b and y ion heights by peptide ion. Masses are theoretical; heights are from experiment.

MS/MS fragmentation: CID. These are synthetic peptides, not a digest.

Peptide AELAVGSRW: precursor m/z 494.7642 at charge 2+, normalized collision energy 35
BEGIN PEAKS
505.252 [100] (y4)
484.277 [66] (b5)
784.431 [56] (b8)
604.320 [47] (y5)
385.208 [34] (b4)
205.097 [31] (y1)
675.357 [27] (y6)
788.441 [23] (y7)
314.171 [18] (b3)
201.087 [17] (b2)
394.724 [16] (y7++)
448.230 [14] (y3)
541.298 [11] (b6)
392.719 [10] (b8++)
361.198 [8] (y2)
628.330 [4] (b7)
459.246 [1] (y8++)
END PEAKS

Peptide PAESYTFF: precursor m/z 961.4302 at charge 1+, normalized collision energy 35
BEGIN PEAKS
796.351 [100] (b7)
649.283 [59] (b6)
298.140 [43] (b3)
548.235 [39] (b5)
385.172 [18] (b4)
577.266 [6] (y4)
664.298 [6] (y5)
414.202 [4] (y3)
793.340 [4] (y6)
313.155 [2] (y2)
864.377 [2] (y7)
END PEAKS

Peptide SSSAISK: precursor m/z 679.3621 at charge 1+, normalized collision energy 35
BEGIN PEAKS
333.140 [100] (b4)
418.266 [93] (y4)
446.225 [83] (b5)
234.145 [76] (y2)
347.229 [68] (y3)
505.298 [63] (y5)
533.257 [34] (b6)
592.330 [8] (y6)
262.103 [7] (b3)
END PEAKS

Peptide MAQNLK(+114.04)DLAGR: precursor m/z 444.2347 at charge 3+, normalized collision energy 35
BEGIN PEAKS
531.289 [100] (y5)
600.328 [69] (y10++)
303.178 [65] (y3)
387.217 [49] (y6++)
558.270 [39] (b5)
500.780 [38] (y8++)
416.262 [33] (y4)
564.810 [31] (y9++)
400.708 [21] (b6++)
232.140 [20] (y2)
458.221 [13] (b7++)
175.119 [12] (y1)
550.282 [12] (b9++)
203.085 [10] (b2)
331.143 [9] (b3)
514.763 [8] (b8++)
773.426 [3] (y6)
208.634 [2] (y4++)
800.408 [2] (b6)
266.148 [1] (y5++)
915.435 [1] (b7)
1000.553 [1] (y8)
END PEAKS

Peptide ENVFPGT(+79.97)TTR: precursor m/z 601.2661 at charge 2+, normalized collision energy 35
BEGIN PEAKS
712.303 [100] (y6)
308.129 [68] (y5++)
859.371 [23] (y7)
490.230 [19] (b4)
430.189 [16] (y7++)
343.161 [13] (b3)
244.093 [9] (b2)
356.655 [5] (y6++)
615.250 [5] (y5)
587.282 [4] (b5)
958.439 [4] (y8)
558.228 [3] (y4)
276.167 [2] (y2)
479.723 [2] (y8++)
536.745 [1] (y9++)
END PEAKS